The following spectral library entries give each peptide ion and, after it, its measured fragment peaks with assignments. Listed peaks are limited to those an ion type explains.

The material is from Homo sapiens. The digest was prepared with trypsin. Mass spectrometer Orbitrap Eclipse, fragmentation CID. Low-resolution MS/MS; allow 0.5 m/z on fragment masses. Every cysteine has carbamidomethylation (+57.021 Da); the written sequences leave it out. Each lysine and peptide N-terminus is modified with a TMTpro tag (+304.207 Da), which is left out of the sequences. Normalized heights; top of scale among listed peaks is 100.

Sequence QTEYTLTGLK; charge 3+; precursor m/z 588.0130
```text
451.32 80 (y1+)
452.31 15 (y1+ isotope)
464.34 7 (b5++)
520.86 13 (b6++)
564.42 26 (y2+)
565.50 11 (y2+ isotope)
571.26 40 (b7++)
599.84 21 (b8++)
621.45 24 (y3+)
622.38 8 (y3+ isotope)
656.49 100 (b9++)
663.32 5 (b3+)
722.47 15 (y4+)
826.42 6 (b4+)
```
Confidence: near certain, 99%

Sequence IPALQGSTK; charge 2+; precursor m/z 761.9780
```text
390.30 13 (a1+)
418.28 44 (b1+)
419.25 4 (b1+ isotope)
451.31 12 (y1+)
552.42 4 (y2+)
553.41 9 (y8++)
586.37 5 (b3+)
639.46 5 (y3+)
696.48 12 (y4+)
699.50 7 (b4+)
753.12 12 (prec-H2O++)
824.51 7 (y5+)
827.51 7 (b5+)
937.59 6 (y6+)
971.68 4 (b7+)
1054.67 4 (b8-H2O+)
1072.63 8 (b8+)
1105.66 100 (y8+)
1106.65 23 (y8+ isotope)
```
Confidence: near certain, 99%

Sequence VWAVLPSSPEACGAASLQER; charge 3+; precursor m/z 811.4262
```text
432.22 10 (y3+)
437.40 11 (b5++)
545.29 10 (y4+)
632.34 30 (y5+)
633.34 16 (y5+ isotope)
645.10 23 (y12++)
688.68 11 (y13++)
703.40 14 (y6+)
704.37 8 (y6+ isotope)
721.58 6 (b11++)
760.48 32 (b4+)
761.51 21 (b4+ isotope)
780.76 78 (y15++)
792.46 6 (b12-H2O++)
831.44 9 (y8+)
837.23 11 (y16++)
865.78 9 (b14++)
873.55 100 (b5+)
874.58 63 (b5+ isotope)
1144.68 12 (b8+)
1288.64 11 (y12+)
```
Confidence: near certain, 99%

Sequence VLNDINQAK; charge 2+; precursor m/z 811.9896
```text
404.27 55 (b1+)
451.34 97 (y1+)
517.38 34 (b2+)
522.39 50 (y2+)
650.43 49 (y3+)
746.44 100 (b4+)
764.44 46 (y4+)
859.54 38 (b5+)
877.56 82 (y5+)
878.66 54 (y5+ isotope)
973.62 23 (b6+)
992.68 27 (y6+)
1101.59 29 (b7+)
1106.64 43 (y7+)
1172.65 39 (b8+)
1219.68 69 (y8+)
```
Confidence: near certain, 99%

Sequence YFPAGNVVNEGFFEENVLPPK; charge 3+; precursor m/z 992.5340
```text
323.33 2 (y3++)
451.28 8 (y1+)
468.27 3 (b1+)
548.39 3 (y2+)
615.38 4 (b2+)
645.42 71 (y3+)
646.42 15 (y3+ isotope)
758.54 13 (y4+)
759.56 4 (y4+ isotope)
1053.51 3 (b7+)
1054.36 1 (b7+ isotope)
1109.80 100 (b17++)
1152.70 5 (b8+)
1153.72 3 (b8+ isotope)
1166.35 51 (b18++)
1395.84 3 (b10+)
1396.70 1 (b10+ isotope)
1599.87 3 (b12+)
1600.87 2 (b12+ isotope)
```
Confidence: near certain, 99%